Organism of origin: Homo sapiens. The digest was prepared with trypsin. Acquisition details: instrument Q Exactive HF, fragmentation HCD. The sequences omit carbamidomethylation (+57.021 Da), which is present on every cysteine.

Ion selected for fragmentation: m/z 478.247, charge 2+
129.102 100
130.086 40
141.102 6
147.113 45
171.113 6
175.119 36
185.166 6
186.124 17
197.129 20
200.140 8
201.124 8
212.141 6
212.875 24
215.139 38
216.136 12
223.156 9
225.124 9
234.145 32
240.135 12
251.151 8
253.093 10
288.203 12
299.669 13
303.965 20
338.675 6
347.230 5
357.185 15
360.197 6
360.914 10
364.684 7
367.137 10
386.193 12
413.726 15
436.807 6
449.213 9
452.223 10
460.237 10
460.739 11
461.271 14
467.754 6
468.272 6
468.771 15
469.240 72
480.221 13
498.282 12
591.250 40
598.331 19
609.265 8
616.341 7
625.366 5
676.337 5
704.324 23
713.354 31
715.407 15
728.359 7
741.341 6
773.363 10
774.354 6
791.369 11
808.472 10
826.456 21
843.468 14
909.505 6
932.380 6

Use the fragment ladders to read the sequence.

The precursor m/z of 478.247 at charge 2+ translates to a neutral mass of 954.479 Da.

y series, C-terminal end first, starting from the mass of water plus a proton (19.018):
y1 147.113: +128.095 = K
y2 234.145: +87.032 = S
y3 347.230: +113.085 = L/I
y4 461.271: +114.041 = N
y5 598.331: +137.060 = H
y6 713.354: +115.023 = D
Gap from the last y ion to MH+: 242.13 = a gap that may be E + L/I, or K + N (this step gives no order)

Together the steps give {242.13}DHNLSK, with each open stretch written as its mass. Each L may be isoleucine.

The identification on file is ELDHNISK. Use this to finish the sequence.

- EL: calculated 242.127, observed 242.13
Its calculated mass is 954.477 Da, and the precursor gives 954.479.

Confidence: 99%
What each peak is: y(1) at 147.113, y(2) at 234.145, y(3) at 347.230, y(4) at 461.271, y(5) at 598.331, y(5)²⁺ at 299.669, y(6) at 713.354, y(6)²⁺ at 357.185, y(7)²⁺ at 413.726, b(5) at 609.265, y(1)-H2O at 129.102, y(1)-NH3 at 130.086, y(2)-H2O at 216.136, b(2)-H2O at 225.124, b(5)-H2O at 591.250, b(7)-H2O at 791.369, a(2) at 215.139, p-H2O²⁺ at 469.240, IS internal at 201.124, DH internal at 253.093, DHN internal at 367.137, HNIS internal at 452.223, LDHN internal at 480.221